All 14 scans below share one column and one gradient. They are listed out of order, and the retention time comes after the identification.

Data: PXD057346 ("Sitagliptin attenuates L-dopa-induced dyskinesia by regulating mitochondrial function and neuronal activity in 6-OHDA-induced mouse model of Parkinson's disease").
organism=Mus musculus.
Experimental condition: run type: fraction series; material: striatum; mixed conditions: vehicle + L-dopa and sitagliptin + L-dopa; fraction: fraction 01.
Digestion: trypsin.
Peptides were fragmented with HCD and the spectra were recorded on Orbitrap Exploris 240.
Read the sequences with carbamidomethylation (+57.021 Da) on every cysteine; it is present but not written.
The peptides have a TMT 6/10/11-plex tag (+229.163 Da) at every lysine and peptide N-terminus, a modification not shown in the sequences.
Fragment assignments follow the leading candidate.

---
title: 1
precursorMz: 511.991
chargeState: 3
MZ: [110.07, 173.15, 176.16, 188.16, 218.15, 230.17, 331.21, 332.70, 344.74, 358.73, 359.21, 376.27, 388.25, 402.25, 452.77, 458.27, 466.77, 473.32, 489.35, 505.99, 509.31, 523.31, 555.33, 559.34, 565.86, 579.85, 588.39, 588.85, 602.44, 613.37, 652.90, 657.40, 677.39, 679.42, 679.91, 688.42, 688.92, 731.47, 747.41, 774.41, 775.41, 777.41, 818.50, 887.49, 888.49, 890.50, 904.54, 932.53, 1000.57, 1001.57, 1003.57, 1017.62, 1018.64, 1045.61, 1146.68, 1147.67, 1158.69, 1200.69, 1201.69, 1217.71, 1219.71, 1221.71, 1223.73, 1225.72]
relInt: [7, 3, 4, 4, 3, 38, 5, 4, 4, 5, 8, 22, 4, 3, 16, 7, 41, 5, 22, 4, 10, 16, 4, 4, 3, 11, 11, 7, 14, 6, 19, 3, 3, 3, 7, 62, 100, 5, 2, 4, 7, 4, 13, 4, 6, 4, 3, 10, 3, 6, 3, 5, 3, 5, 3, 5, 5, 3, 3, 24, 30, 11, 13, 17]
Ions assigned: y1 +K 376.27; y2 +L 489.35; y3 +I 602.44; y4 +E 731.47; y5 +S 818.50; y6^2+ +K 588.39; b1 +E 359.21; b2^2+ +K 358.73; b3^2+ +S 402.25; b4 +E 932.53; b4^2+ 466.77; b5 +I 1045.61; b5^2+ 523.31; b6 +L 1158.69; b6^2+ 579.85; a1 331.21; a4 904.54; a5 1017.62; precursor-H2O^3+ 505.99; tag ion 230.17
Sequence: EKSEILK, probability 0.95
RT: 38.3 min

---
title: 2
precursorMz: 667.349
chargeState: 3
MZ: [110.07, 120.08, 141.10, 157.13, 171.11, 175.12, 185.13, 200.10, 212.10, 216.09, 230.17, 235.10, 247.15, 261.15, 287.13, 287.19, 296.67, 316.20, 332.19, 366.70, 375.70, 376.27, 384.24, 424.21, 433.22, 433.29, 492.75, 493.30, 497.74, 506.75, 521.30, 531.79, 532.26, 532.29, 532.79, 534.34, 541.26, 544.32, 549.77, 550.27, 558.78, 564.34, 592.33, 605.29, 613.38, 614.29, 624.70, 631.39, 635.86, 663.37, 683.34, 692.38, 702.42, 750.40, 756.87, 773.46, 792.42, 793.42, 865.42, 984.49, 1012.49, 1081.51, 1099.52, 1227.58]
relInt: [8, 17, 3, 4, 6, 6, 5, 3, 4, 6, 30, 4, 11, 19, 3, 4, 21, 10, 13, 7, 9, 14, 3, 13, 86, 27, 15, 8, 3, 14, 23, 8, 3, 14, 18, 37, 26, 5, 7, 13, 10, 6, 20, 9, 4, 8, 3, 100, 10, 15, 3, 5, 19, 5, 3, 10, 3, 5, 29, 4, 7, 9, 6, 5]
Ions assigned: y1 +K 376.27; y2 +G 433.29; y3 +T 534.34; y4 +P 631.39; y4^2+ 316.20; y5 +A 702.42; y6 +A 773.46; b1 +G 287.19; b2 +P 384.24; b3 +H 521.30; b3^2+ 261.15; b4 +A 592.33; b4^2+ 296.67; b5 +A 663.37; b5^2+ 332.19; b6 +S 750.40; b6^2+ 375.70; b7 +D 865.42; b7^2+ 433.22; b8 +F 1012.49; b8^2+ 506.75; b9 +S 1099.52; b9^2+ 550.27; b10 +Q 1227.58; b10^2+ 614.29; y4-H2O 613.38; b6-H2O^2+ 366.70; b7-H2O^2+ 424.21; b8-H2O^2+ 497.74; b9-H2O 1081.51; b9-H2O^2+ 541.26; b10-H2O^2+ 605.29; a3 493.30; a4 564.34; a8 984.49; internal-QA 200.10; internal-SQ 216.09; internal-FS 235.10; internal-SQA 287.13; imm(H) 110.07; imm(F) 120.08; tag ion 230.17
Sequence: GPHAASDFSQAAPTGK, probability 0.99
RT: 35.4 min

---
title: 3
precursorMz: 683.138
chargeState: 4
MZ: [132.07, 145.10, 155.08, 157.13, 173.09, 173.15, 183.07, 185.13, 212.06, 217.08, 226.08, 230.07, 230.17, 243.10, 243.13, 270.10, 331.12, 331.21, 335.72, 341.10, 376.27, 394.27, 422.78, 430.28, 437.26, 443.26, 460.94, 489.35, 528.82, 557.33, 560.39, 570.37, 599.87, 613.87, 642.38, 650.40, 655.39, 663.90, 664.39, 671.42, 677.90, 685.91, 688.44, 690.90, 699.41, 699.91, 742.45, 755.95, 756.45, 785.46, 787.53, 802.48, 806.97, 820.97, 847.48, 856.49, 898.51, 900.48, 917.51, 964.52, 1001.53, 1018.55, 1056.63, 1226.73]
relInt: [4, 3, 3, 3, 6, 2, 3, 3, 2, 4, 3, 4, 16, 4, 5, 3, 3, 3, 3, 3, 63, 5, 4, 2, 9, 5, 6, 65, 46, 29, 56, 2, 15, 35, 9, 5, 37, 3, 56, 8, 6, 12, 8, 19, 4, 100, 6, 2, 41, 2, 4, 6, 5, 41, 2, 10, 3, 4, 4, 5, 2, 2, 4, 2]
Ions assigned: y1 +K 376.27; y2 +I 489.35; y3 +A 560.39; y4 +Q 688.44; y5 +N 802.48; y6 +D 917.51; y7 +T 1018.55; b1 +T 331.21; b2 +V 430.28; b3 +K 787.53; b3^2+ 394.27; b4^2+ +G 422.78; b6 +PD 1056.63; b6^2+ 528.82; b7^2+ +G 557.33; b8 +L 1226.73; b8^2+ 613.87; b9^2+ +T 664.39; b10^2+ +A 699.91; b11^2+ +L 756.45; b12^2+ +E 820.97; b13^2+ +A 856.49; b15^2+ +TD 964.52; y4-NH3 671.42; y5-NH3 785.46; y6-NH3 900.48; y7-NH3 1001.53; b9-H2O^2+ 655.39; b10-H2O^2+ 690.90; b13-H2O^2+ 847.48; b14-NH3^2+ 898.51; internal-TA-CO 145.10; internal-GP 155.08; internal-AL-CO 157.13; internal-TA 173.09; internal-AL 185.13; internal-TD 217.08; internal-DN 230.07; internal-NQ 243.10; internal-LE 243.13; internal-GPD 270.10; internal-TDN 331.12; tag ion 230.17
Sequence: TVKGPDGLTALEATDNQAIK, probability 0.99
RT: 68.3 min

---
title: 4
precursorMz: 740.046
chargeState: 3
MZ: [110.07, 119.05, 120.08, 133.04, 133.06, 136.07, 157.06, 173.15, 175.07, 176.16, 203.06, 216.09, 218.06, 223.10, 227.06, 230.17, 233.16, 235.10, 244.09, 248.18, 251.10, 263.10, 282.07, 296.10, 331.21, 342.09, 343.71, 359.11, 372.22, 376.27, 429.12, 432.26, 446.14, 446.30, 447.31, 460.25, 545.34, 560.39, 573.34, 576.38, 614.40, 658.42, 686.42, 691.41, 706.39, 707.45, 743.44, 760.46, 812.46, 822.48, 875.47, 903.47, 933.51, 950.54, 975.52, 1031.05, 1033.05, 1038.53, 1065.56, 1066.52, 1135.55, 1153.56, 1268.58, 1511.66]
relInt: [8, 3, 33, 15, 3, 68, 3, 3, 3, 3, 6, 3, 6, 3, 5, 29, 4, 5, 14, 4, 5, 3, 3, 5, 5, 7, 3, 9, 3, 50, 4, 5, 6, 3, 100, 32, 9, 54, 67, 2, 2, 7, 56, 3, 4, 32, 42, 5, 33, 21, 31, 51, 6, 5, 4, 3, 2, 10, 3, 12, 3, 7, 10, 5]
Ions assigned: y1 +K 376.27; y2 +A 447.31; y3 +L 560.39; y4 +F 707.45; y5 +D 822.48; y6 +Q 950.54; y7 +D 1065.56; b1 +T 331.21; b2 +E 460.25; b3 +L 573.34; b4 +L 686.42; b5 +G 743.44; b6 +C 903.47; b7 +Y 1066.52; b8 +S 1153.56; b9 +D 1268.58; b11 +QD 1511.66; y6-NH3 933.51; b8-H2O 1135.55; a2 432.26; a3 545.34; a4 658.42; a6 875.47; a7 1038.53; internal-SD-CO 175.07; internal-SD 203.06; internal-DQ-CO 216.09; internal-GC 218.06; internal-YS-CO 223.10; internal-DF-CO 235.10; internal-DQ 244.09; internal-YS 251.10; internal-DF 263.10; internal-DQD 359.11; internal-SDQD 446.14; imm(F) 120.08; imm(C(cam)) 133.04; imm(Y) 136.07; tag ion 230.17
Sequence: TELLGCYSDQDFLAK, probability 0.99
RT: 90.9 min

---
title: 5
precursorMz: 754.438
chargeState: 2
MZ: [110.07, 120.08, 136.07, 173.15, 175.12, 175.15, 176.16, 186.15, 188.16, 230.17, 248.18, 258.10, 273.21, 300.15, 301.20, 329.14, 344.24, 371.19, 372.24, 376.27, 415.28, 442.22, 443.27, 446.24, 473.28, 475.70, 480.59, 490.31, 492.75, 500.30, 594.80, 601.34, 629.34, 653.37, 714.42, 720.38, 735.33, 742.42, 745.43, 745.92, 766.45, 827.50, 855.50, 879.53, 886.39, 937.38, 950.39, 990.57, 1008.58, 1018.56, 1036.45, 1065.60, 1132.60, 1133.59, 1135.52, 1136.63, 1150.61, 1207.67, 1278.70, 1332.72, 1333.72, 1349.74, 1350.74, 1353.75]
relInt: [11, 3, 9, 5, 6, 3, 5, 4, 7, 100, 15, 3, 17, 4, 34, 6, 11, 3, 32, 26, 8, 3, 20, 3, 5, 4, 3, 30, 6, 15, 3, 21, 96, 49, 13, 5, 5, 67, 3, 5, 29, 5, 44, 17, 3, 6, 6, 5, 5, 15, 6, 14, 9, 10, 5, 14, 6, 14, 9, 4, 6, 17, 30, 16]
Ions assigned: y1 +K 376.27; y2 +N 490.31; y3 +Y 653.37; y4 +I 766.45; y5 +I 879.53; y6 +E 1008.58; y7 +G 1065.60; y8 +A 1136.63; y9 +A 1207.67; b1 +A 301.20; b2 +A 372.24; b3 +A 443.27; b4 +G 500.30; b5 +E 629.34; b6 +I 742.42; b7 +I 855.50; b8 +Y 1018.56; b9 +N 1132.60; y2-NH3 473.28; y6-H2O 990.57; a1 273.21; a2 344.24; a3 415.28; a5 601.34; a6 714.42; a7 827.50; precursor-H2O^2+ 745.43; precursor-NH3^2+ 745.92; internal-AGE 258.10; internal-GEI 300.15; internal-AAGE 329.14; internal-AGEI 371.19; imm(Y) 136.07; tag ion 230.17
Sequence: AAAGEIIYNK, probability 0.99
RT: 53.6 min

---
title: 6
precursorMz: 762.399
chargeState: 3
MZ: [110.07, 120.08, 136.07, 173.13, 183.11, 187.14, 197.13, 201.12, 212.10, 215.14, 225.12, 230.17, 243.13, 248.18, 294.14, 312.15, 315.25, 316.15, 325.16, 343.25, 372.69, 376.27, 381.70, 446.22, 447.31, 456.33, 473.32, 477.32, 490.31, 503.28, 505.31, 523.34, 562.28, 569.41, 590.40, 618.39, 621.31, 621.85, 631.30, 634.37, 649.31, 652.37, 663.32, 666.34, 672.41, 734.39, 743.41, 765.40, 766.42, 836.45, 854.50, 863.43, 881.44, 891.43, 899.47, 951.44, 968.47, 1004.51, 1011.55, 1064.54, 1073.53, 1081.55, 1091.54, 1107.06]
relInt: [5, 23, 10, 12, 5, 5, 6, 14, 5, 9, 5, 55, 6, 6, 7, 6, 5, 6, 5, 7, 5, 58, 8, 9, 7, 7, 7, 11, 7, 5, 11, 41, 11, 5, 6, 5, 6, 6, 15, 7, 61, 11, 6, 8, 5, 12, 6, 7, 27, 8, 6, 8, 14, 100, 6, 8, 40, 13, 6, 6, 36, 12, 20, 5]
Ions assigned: y1 +K 376.27; y2 +F 523.34; y3 +E 652.37; y4 +N 766.42; y5 +D 881.44; y6 +S 968.47; y7 +I 1081.55; b3 +MSN 562.28; b4 +S 649.31; b6 +LE 891.43; b7 +I 1004.51; b8 +S 1091.54; y3-H2O 634.37; y5-H2O 863.43; y6-NH3 951.44; y7-NH3 1064.54; b4-H2O 631.30; b8-H2O 1073.53; a4 621.31; internal-SL-CO 173.13; internal-SL-H2O 183.11; internal-SL 201.12; internal-LE-CO 215.14; internal-LE-H2O 225.12; internal-LE 243.13; imm(F) 120.08; tag ion 230.17
Sequence: MSNSLEISLISDNEFK, probability 0.99
RT: 97.7 min

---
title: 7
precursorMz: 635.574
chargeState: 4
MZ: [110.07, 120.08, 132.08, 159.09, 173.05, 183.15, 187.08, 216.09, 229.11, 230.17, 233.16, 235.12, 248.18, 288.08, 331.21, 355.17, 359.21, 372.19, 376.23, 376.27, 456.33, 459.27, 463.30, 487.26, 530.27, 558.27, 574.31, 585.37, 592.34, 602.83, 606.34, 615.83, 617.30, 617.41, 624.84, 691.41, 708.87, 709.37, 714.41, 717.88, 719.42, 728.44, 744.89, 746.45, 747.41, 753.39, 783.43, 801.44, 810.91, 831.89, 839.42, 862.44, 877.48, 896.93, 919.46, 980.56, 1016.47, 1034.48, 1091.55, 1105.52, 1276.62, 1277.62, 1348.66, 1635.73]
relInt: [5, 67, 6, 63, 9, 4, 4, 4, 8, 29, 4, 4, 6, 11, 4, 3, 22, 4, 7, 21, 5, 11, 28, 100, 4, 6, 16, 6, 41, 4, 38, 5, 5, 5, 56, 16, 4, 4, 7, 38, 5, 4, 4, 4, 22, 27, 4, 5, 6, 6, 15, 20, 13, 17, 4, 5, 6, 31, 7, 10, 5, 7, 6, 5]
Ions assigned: y1 +K 376.27; y2 +S 463.30; y3 +E 592.34; y4 +V 691.41; y5 +W 877.48; y7^2+ +NR 574.31; y8^2+ +T 624.84; y9^2+ +W 717.88; y10^2+ +A 753.39; y11^2+ +D 810.91; y12^2+ +G 839.42; y13^2+ +D 896.93; b1 +E 359.21; b2 +Q 487.26; b4 +FL 747.41; b5 +D 862.44; b6 +G 919.46; b7 +D 1034.48; b8 +A 1105.52; b12^2+ 831.89; y8-H2O^2+ 615.83; y9-H2O^2+ 708.87; y9-NH3^2+ 709.37; y10-NH3^2+ 744.89; b3-NH3 617.30; b7-H2O 1016.47; a1 331.21; a2 459.27; a3 606.34; a4 719.42; internal-DG 173.05; internal-TN 216.09; internal-LD 229.11; internal-DGD 288.08; internal-TNR 372.19; internal-WTNR 558.27; imm(F) 120.08; imm(W) 159.09; tag ion 230.17
Sequence: EQFLDGDAWTNRWVESK, probability 0.99
RT: 82.2 min

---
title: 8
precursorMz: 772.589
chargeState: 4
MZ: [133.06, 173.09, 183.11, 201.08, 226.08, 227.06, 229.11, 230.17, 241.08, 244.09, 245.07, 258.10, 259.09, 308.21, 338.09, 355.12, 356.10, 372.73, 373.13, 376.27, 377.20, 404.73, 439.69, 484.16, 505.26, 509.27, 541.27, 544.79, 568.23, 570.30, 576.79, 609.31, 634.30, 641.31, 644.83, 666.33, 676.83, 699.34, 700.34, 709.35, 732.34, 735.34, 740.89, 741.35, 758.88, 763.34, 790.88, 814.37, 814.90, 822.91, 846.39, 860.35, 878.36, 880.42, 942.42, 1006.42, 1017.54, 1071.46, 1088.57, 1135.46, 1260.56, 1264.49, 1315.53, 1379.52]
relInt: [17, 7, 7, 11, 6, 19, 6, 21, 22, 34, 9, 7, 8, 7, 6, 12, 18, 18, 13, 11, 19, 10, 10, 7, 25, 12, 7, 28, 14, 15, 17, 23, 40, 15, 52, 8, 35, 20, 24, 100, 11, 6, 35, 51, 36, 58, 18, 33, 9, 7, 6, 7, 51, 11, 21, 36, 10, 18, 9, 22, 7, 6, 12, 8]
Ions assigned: y1 +K 376.27; y4^2+ +EM[Oxidation]R 404.73; y7^2+ +SAD 541.27; y8^2+ +A 576.79; y9^2+ +E 641.31; y10^2+ +A 676.83; y11^2+ +E 741.35; y12^2+ +V 790.88; b1 +M[Oxidation] 377.20; b2 +Q 505.26; b3 +E 634.30; b4 +E 763.34; b5 +D 878.36; b6 +Q 1006.42; b7 +E 1135.46; b8 +E 1264.49; b9 +D 1379.52; y4-CH4SO^2+ 372.73; y7-CH4SO 1017.54; y7-CH4SO^2+ 509.27; y8-CH4SO 1088.57; y8-CH4SO^2+ 544.79; y9-CH4SO^2+ 609.31; y10-CH4SO^2+ 644.83; y11-CH4SO^2+ 709.35; y11-H2O^2+ 732.34; y12-CH4SO^2+ 758.88; y13-NH3^2+ 846.39; b3-CH4SO 570.30; b4-CH4SO 699.34; b5-CH4SO 814.37; b5-H2O 860.35; b6-CH4SO 942.42; b7-CH4SO 1071.46; b9-CH4SO 1315.53; a4 735.34; internal-EDQ-H2O 355.12; internal-EDQ 373.13; tag ion 230.17
Sequence: M[Oxidation]QEEDQEEDQVEAEASADEM[Oxidation]RK, probability 0.99
RT: 42.0 min

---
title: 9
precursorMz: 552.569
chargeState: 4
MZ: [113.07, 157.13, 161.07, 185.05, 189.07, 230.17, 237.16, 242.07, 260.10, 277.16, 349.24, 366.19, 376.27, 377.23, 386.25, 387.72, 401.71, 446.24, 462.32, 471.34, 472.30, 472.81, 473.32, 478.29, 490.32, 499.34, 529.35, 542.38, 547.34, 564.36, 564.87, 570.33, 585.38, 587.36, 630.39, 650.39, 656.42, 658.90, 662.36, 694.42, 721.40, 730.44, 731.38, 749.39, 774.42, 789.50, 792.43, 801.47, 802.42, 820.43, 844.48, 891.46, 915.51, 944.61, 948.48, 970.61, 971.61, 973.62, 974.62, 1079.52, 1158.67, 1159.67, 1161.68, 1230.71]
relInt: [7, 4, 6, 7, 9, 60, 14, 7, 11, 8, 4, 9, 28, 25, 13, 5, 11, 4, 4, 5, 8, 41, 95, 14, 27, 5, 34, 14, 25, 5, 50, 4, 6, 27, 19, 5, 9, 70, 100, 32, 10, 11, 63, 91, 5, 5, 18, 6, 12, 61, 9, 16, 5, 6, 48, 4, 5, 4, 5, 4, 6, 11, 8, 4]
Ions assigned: y1 +K 376.27; y2 +P 473.32; y2^2+ 237.16; y3 +N 587.36; y4 +K 944.61; y4^2+ 472.81; y5^2+ +I 529.35; y6^2+ +A 564.87; y7^2+ +M 630.39; y8^2+ +G 658.90; y9^2+ +A 694.42; b1 +F 377.23; b2 +L 490.32; b3 +G 547.34; b4 +D 662.36; b5 +S 749.39; b6 +A 820.43; b7 +A 891.46; b8 +G 948.48; b9 +M 1079.52; y3-NH3 570.33; y8-NH3^2+ 650.39; b5-H2O 731.38; b6-H2O 802.42; a1 349.24; a2 462.32; a5 721.40; a6 792.43; internal-GM-CO 161.07; internal-GM 189.07; internal-AGM 260.10; internal-IK 471.34; internal-KN 472.30; internal-AIK 542.38; internal-IKN 585.38; internal-AIKN 656.42; tag ion 230.17
Sequence: FLGDSAAGMAIKNPK, probability 0.99
RT: 68.0 min

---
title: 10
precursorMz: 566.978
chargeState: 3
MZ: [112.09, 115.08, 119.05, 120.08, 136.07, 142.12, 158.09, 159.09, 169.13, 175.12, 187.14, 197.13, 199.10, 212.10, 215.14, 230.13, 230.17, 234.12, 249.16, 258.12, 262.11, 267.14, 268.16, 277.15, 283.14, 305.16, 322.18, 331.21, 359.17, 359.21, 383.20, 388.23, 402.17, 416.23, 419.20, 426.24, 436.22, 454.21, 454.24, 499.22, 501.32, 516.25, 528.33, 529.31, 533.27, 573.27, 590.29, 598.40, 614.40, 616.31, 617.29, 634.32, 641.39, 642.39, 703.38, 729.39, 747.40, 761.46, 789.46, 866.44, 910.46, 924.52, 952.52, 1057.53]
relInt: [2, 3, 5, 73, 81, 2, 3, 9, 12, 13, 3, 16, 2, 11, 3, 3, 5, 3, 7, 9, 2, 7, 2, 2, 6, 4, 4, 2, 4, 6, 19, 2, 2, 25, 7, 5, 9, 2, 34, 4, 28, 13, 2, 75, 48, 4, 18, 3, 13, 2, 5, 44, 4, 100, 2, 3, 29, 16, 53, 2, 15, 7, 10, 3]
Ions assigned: y1 +R 175.12; y2 +F 322.18; y3 +N 436.22; y4 +P 533.27; y4^2+ 267.14; y5 +T 634.32; y6 +I 747.40; y7 +Y 910.46; y8 +F 1057.53; b1 +E 359.21; b2 +G 416.23; b3 +I 529.31; b4 +L 642.39; b5 +F 789.46; b6 +Y 952.52; y1-NH3 158.09; y2-NH3 305.16; y3-NH3 419.20; y4-NH3 516.25; y5-H2O 616.31; y5-NH3 617.29; y6-H2O 729.39; a1 331.21; a2 388.23; a3 501.32; a4 614.40; a5 761.46; a6 924.52; internal-IT-CO 187.14; internal-IT-H2O 197.13; internal-TP 199.10; internal-PN 212.10; internal-IT 215.14; internal-NF-CO 234.12; internal-YI-CO 249.16; internal-NF 262.11; internal-YI 277.15; internal-PNF 359.17; imm(R-NH3) 112.09; imm(F) 120.08; imm(Y) 136.07; tag ion 230.17
Sequence: EGILFYITPNFR, probability 0.99
RT: 105.1 min

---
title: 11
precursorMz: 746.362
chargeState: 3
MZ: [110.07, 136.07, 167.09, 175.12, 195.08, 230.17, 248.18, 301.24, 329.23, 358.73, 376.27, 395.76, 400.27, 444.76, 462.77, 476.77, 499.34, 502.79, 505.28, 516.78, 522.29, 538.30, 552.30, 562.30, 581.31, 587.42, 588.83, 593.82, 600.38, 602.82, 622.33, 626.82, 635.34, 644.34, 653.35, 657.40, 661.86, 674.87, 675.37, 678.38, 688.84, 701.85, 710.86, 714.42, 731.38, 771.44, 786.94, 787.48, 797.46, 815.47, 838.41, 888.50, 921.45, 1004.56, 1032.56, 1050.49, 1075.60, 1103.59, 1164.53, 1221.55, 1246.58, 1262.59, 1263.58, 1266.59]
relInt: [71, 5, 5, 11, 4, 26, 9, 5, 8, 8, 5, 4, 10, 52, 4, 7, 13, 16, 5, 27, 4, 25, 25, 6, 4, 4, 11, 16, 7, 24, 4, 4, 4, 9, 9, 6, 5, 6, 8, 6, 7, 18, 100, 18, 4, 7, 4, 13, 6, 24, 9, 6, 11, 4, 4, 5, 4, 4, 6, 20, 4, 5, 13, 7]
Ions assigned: y1 +R 175.12; y4 +YLA 522.29; y6 +GV 678.38; y7 +C 838.41; b1 +V 329.23; b2 +A 400.27; b3 +V 499.34; b4 +T 600.38; b5 +G 657.40; b6 +G 714.42; b7 +T 815.47; b8^2+ +H 476.77; b9^2+ +G 505.28; b10^2+ +N 562.30; b11^2+ +E 626.82; y8-CH4SO 921.45; y9-CH4SO 1050.49; y10-CH4SO 1164.53; y11-CH4SO 1221.55; b7-H2O 797.46; a1 301.24; a7 787.48; imm(H) 110.07; imm(Y) 136.07; tag ion 230.17
Sequence: VAVTGGTHGNEM[Oxidation]CGVYLAR, probability 0.99
RT: 41.2 min

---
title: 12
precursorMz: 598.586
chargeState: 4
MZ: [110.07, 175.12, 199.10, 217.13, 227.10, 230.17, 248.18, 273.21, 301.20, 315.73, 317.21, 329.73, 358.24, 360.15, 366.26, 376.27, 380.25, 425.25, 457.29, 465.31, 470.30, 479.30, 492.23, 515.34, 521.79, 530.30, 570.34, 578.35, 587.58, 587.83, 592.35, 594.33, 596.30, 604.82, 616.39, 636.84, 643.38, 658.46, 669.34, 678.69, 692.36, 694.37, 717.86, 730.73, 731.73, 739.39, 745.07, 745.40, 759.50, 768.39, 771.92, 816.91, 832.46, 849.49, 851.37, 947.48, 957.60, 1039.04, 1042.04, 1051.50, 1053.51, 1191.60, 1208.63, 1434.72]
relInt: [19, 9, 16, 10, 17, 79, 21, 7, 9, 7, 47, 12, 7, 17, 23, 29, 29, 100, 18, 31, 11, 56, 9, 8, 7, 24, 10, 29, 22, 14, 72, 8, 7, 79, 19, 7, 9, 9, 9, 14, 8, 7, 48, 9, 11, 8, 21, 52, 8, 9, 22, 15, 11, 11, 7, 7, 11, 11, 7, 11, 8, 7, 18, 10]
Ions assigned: y1 +K 376.27; y3^2+ +TR 317.21; y5 +SE 849.49; y5^2+ 425.25; y8 +PFD 1208.63; y8^2+ 604.82; y9^2+ +E 669.34; y10 +P 1434.72; y10^2+ 717.86; y11^2+ +T 768.39; y12^2+ +P 816.91; b1 +A 301.20; b2 +K 658.46; b2^2+ 329.73; b3 +T 759.50; b3^2+ 380.25; b5 +PT 957.60; b5^2+ 479.30; b7^2+ +PE 592.35; b10^2+ +PFD 771.92; y2-NH3 515.34; y3-NH3 616.39; y5-NH3 832.46; y6-NH3 947.48; y8-NH3 1191.60; y8-NH3^2+ 596.30; b5-H2O^2+ 470.30; a1 273.21; internal-TP 199.10; internal-PE 227.10; internal-PFD 360.15; tag ion 230.17
Sequence: AKTPTPEPFDSETRK, probability 0.99
RT: 38.2 min

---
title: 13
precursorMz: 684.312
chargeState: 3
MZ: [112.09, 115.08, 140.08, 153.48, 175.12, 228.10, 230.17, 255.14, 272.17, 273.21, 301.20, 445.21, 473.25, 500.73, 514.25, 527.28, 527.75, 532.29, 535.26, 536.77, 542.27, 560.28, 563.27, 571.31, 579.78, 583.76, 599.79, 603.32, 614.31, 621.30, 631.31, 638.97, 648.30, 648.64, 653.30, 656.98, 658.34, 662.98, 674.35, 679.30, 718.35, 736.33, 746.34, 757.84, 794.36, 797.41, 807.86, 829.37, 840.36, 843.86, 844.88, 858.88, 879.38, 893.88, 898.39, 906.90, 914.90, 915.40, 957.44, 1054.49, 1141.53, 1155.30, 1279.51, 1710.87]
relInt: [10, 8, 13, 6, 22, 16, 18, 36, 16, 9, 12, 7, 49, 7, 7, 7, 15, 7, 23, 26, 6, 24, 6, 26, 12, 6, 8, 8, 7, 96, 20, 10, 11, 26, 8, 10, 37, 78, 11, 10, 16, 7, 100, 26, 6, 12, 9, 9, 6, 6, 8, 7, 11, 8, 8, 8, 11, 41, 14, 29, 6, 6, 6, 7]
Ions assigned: y1 +R 175.12; y2 +P 272.17; y5 +PTT 571.31; y6 +S 658.34; y10^2+ 579.78; y11^2+ +M[Oxidation] 653.30; b1 +A 301.20; b3 +GD 473.25; b4 +S 560.28; b5 +A 631.31; b6 +D 746.34; y2-NH3 255.14; y7-NH3 797.41; y8-NH3 957.44; y9-NH3 1054.49; y9-NH3^2+ 527.75; y10-NH3 1141.53; y11-CH4SO^2+ 621.30; b4-H2O 542.27; b7-CH4SO 829.37; a1 273.21; a4 532.29; a5 603.32; a6 718.35; precursor-CH4SO^3+ 662.98; imm(R-NH3) 112.09; tag ion 230.17
Sequence: AGDSADM[Oxidation]SPCRSPTTPR, probability 0.99
RT: 21.5 min

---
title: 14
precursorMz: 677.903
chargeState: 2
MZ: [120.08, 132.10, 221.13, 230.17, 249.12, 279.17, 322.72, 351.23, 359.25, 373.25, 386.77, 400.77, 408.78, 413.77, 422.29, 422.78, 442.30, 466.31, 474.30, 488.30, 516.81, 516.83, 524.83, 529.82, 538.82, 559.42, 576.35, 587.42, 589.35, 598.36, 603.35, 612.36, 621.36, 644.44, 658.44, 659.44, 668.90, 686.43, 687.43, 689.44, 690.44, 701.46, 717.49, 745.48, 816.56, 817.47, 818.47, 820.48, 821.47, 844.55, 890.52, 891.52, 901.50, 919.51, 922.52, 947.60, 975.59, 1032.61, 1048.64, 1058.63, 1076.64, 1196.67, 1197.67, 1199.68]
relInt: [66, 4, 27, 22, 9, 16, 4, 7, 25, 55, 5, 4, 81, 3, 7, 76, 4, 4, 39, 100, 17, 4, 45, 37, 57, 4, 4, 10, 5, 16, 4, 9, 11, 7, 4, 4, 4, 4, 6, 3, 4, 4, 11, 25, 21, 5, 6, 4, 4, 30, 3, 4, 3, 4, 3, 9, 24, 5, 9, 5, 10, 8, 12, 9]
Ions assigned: y1 +L 132.10; y2 +F 279.17; b1 +K 587.42; b2 +G 644.44; b3 +T 745.48; b4 +V 844.55; b4^2+ 422.78; b5 +M 975.59; b5^2+ 488.30; b6 +T 1076.64; b6^2+ 538.82; b7^2+ +F 612.36; b4-H2O^2+ 413.77; b6-H2O 1058.63; b6-H2O^2+ 529.82; b7-H2O^2+ 603.35; a1 559.42; a3 717.49; a4 816.56; a5 947.60; a6 1048.64; precursor-H2O^2+ 668.90; internal-TF-CO 221.13; internal-TF 249.12; imm(F) 120.08; tag ion 230.17
Sequence: KGTVMTFL, probability 0.99
RT: 76.5 min